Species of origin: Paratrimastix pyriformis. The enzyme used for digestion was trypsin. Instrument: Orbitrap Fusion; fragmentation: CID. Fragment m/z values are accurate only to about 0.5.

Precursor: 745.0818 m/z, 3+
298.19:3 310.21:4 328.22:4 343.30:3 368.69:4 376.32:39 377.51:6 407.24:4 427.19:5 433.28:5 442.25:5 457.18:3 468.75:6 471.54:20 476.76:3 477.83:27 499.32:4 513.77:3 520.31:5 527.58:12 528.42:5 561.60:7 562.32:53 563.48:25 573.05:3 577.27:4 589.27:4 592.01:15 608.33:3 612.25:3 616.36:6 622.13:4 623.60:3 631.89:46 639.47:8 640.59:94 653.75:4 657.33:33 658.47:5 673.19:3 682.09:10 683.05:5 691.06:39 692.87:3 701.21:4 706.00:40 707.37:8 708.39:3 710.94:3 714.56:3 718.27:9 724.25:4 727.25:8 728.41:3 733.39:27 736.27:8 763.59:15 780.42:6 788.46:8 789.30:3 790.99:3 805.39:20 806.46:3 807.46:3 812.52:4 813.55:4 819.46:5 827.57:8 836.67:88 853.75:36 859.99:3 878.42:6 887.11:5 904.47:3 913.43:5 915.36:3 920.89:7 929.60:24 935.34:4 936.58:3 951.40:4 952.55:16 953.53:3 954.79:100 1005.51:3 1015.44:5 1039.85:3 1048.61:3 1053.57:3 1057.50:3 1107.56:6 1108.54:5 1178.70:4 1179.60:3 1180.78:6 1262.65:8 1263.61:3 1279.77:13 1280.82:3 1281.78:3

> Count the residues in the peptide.
16 residues in total.

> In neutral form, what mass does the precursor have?
The value is 2232.224 Da, the product of (m/z − 1.00728) and 3.

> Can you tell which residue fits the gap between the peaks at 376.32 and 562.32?
For a gap of 186.00, the match is tryptophan (W), with residue mass 186.08.

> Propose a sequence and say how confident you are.
[+229.1629]-LVGGTPVTPETFNEWK[+229.1629] (very strong, 99%)

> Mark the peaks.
{"b1": 343.30, "y1": 376.32, "y1 iso1": 377.51, "b2": 442.25, "a3": 471.54, "b8²⁺": 477.83, "b3": 499.32, "y6²⁺": 527.58, "y2": 562.32, "y2 iso1": 563.48, "y7²⁺": 592.01, "b5-H2O": 639.47, "y8²⁺": 640.59, "b5": 657.33, "b5 iso1": 658.47, "y9-H2O²⁺": 682.09, "y9²⁺": 691.06, "b12-H2O²⁺": 706.00, "y4": 805.39, "y4 iso1": 806.46, "b14-H2O²⁺": 827.57, "b14²⁺": 836.67, "b7": 853.75, "b15²⁺": 929.60, "y5": 952.55, "y5 iso1": 953.53, "b8": 954.79, "y6": 1053.57, "b10": 1180.78, "y8-NH3": 1262.65, "y8-NH3 iso1": 1263.61, "y8": 1279.77, "y8 iso1": 1280.82, "b11": 1281.78}